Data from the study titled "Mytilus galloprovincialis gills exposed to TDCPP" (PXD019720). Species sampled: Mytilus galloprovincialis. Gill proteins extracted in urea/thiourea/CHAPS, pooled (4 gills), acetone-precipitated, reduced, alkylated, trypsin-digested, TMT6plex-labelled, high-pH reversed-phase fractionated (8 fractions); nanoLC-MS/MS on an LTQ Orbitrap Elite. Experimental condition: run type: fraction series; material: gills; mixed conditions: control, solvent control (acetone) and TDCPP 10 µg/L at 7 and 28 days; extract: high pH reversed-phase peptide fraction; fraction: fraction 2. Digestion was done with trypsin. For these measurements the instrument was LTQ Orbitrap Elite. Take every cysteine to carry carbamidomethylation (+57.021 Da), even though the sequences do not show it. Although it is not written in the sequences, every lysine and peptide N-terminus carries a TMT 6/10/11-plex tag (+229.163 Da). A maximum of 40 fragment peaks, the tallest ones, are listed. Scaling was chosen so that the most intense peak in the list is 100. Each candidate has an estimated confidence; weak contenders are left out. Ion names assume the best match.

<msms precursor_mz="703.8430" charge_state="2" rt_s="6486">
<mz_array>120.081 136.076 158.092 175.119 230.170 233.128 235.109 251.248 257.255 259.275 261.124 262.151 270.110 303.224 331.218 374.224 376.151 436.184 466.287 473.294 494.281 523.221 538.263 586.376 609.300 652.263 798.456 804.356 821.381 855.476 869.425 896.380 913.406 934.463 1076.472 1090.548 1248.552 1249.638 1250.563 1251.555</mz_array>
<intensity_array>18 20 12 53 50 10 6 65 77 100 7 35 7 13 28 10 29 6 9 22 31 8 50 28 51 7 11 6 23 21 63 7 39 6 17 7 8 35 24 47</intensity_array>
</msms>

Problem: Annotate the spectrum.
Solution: 175.119 is y1 | 262.151 is y2 | 538.263 is y4 | 913.406 is y7 | 1076.472 is y8 | 331.218 is b1 | 494.281 is b2 | 869.425 is b5 | 158.092 is y1-NH3 | 261.124 is y4-NH3^2 | 896.380 is y7-NH3 | 303.224 is a1 | 466.287 is a2 | 376.151 is int. PYD | 523.221 is int. PYDF | 652.263 is int. PYDFE | 120.081 is Imm-F | 136.076 is Imm-Y | 230.170 is cleaved tag

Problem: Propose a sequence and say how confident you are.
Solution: TYPYDFESR (prob. 99%)

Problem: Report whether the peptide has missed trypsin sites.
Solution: No site was missed.

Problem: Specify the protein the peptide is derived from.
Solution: Uncharacterized protein (MGAL_10B005399, A0A8B6FD06), residues 501 to 509.